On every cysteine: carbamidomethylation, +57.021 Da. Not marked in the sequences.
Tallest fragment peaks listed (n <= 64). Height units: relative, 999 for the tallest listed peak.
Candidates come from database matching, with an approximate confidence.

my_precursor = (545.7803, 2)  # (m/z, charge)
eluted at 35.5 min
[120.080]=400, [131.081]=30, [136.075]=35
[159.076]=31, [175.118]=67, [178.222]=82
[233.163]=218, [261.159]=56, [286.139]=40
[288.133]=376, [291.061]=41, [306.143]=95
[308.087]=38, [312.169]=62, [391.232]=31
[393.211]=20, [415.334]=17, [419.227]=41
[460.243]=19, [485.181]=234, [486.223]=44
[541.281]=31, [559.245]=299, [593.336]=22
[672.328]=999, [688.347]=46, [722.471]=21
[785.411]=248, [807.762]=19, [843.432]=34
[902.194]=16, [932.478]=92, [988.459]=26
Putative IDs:
#1 GTFIIN(-nh3)GTER (70%)
Precursor neutral mass: 1089.546 Da
Identified fragments: y1+ (175.118) | y5+ (559.245) | y6+ (672.328) | y7+ (785.411) | y7++ (393.211) | y8+ (932.478) | b2+ (159.076) | b3+ (306.143) | b4+ (419.227) | b3-H2O+ (288.133) | a2+ (131.081) | a4+ (391.232) | internal FI-CO (233.163) | internal FI (261.159) | F immonium (120.080)

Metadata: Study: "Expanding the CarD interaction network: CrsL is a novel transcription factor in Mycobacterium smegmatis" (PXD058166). Organism(s): Mycolicibacterium smegmatis. Experimental condition: material: cells; genotype: CarD-FLAG; treatment: anhydrotetracycline induction; dose: 1 ng/mL anhydrotetracycline; time: stationary phase (24 h); medium: Middlebrook 7H9 with 0.2% glycerol and 0.05% Tween 80; extract: anti-FLAG immunoprecipitation eluate. enzyme=trypsin. Recorded with HCD fragmentation (instrument: Orbitrap Fusion Lumos).